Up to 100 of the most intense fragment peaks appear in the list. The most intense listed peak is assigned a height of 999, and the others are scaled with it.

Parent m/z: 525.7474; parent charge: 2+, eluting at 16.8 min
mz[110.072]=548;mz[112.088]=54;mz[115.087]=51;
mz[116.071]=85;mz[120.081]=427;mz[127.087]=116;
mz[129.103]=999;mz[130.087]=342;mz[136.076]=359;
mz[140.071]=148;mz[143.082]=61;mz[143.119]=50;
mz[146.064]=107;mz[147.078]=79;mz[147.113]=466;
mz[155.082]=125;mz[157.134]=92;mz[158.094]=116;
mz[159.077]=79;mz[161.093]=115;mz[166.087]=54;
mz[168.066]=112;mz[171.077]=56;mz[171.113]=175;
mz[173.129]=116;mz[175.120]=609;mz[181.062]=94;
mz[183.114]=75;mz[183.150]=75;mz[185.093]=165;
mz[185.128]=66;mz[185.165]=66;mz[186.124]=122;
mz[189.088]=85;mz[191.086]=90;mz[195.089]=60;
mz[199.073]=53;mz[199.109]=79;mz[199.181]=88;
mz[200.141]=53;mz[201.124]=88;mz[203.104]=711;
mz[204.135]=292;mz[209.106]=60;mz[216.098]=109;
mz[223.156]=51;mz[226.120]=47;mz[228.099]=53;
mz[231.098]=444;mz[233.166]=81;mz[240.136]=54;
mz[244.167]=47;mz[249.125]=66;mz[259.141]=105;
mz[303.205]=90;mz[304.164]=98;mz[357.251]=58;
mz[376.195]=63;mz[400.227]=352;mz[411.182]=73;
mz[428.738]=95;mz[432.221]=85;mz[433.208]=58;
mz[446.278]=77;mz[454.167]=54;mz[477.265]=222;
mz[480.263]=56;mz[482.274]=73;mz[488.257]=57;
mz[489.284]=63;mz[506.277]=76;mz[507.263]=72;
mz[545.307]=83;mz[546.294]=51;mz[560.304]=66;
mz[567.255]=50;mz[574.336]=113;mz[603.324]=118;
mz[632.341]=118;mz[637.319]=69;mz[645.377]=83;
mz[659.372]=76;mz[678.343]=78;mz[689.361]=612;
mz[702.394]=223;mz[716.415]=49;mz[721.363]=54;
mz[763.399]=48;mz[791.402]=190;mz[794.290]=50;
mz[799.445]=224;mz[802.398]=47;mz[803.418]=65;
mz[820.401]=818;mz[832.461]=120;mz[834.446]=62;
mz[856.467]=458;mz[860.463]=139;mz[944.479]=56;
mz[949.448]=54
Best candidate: TEMGSLQER [99%]
Elemental formula: C41H71N13O17S
Bond coverage: 8 of 8
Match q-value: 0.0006
Peptide ends: one end was not made by the enzyme
Fragment matches:
immonium R-NH3: 112.09
y1-NH3+: 158.09
y1+: 175.12
a2+: 203.10
b2+: 231.10
y2+: 304.16
y3+: 432.22
y4+: 545.31
y5+: 632.34
y6+: 689.36
y7-H2O+: 802.40
y7+: 820.40
y8+: 949.45

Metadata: Proteins were proteolysed with trypsin. Precursors were fragmented using HCD.